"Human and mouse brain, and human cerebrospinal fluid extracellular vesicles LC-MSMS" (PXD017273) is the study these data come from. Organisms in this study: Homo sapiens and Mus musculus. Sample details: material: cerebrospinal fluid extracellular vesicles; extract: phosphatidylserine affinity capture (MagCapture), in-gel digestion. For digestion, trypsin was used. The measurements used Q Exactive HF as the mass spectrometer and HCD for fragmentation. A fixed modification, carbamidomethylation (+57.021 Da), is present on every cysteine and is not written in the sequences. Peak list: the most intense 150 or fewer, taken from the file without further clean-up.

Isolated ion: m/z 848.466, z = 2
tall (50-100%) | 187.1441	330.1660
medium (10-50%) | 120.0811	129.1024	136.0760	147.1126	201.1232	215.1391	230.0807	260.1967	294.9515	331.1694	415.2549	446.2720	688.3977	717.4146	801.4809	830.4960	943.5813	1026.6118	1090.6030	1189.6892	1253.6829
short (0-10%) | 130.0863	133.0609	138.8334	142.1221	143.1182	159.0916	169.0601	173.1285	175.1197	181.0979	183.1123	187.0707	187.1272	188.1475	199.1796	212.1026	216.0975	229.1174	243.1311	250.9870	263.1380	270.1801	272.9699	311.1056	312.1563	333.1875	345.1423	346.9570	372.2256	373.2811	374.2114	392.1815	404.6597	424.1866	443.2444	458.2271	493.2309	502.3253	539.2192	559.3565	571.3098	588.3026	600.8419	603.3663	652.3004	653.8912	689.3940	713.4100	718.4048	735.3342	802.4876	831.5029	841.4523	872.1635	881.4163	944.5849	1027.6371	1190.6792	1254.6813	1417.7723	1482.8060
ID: TIDIYM[Oxidation]LLNTEILK - 99%
Modifications: oxidation on M6; Matched intensity: 69%; Bonds covered: 11 of 13; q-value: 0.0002; Measured neutral mass: 1694.917 Da; Order taken from the database: T1-I2, Y5-M6
Assigned peaks:
  187.1441 a2
  330.1660 b3
  215.1391 b2
  201.1232 ID-CO internal
  943.5813 y8
  830.4960 y7
  1189.6892 y10-CH4SO
  1253.6829 y10
  260.1967 y2
  1026.6118 y9-CH4SO
  136.0760 imm(Y)
  717.4146 y6
  147.1126 y1
  331.1694 b3 isotope
  129.1024 y1-H2O
  415.2549 a4
  831.5029 y7 isotope
  539.2192 DIYM[Oxidation] internal
  603.3663 y5
  373.2811 y3
  311.1056 YM[Oxidation] internal
  458.2271 LNTE internal
  216.0975 NT internal
  392.1815 DIY internal
  229.1174 ID internal
  424.1866 IYM[Oxidation] internal
  1254.6813 y10 isotope
  443.2444 b4
  944.5849 y8 isotope
  345.1423 NTE internal
  130.0863 y1-NH3
  502.3253 y4
  735.3342 b6-H2O
  188.1475 a2 isotope
  588.3026 b5-H2O
  374.2114 M[Oxidation]LL internal
  312.1563 b3-H2O